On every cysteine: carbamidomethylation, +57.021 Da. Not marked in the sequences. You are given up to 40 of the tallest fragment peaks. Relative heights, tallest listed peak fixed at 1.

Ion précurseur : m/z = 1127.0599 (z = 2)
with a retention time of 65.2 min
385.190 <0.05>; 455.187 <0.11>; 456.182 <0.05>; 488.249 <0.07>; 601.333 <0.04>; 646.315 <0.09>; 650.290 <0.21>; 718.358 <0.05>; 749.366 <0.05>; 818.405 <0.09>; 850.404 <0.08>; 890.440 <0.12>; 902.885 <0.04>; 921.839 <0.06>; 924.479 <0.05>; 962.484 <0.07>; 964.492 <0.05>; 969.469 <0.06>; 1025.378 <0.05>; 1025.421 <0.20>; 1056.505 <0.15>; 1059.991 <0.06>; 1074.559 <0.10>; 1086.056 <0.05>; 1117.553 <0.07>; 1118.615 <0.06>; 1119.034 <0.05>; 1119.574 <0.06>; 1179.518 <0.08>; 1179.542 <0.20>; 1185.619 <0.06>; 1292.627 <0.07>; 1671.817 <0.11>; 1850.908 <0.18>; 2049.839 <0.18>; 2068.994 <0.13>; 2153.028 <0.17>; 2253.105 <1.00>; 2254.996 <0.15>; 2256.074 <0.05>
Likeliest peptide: LAMSPFTAAAISNQTVQESMR (highly likely)
Modified residues: none | Precursor error: +5.5 ppm | Share of listed intensity explained: 50% | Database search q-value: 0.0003 | Species: Chlamydomonas reinhardtii | Order not shown by the fragments: L1-A2, P5-A9, S12-Q14, Q17-R21
Interpreted peaks: parent = 2253.105, y5 = 650.290, y10 = 1179.542, y17 = 1850.908, y19 = 2068.994, b9 = 890.440, b11 = 1074.559, y7 = 850.404, y11 = 1292.627, int PFTAA = 488.249, y18²⁺ = 969.469, b4-H2O = 385.190, y6 = 749.366

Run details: The digestion used trypsin. Spectra were acquired on Q Exactive.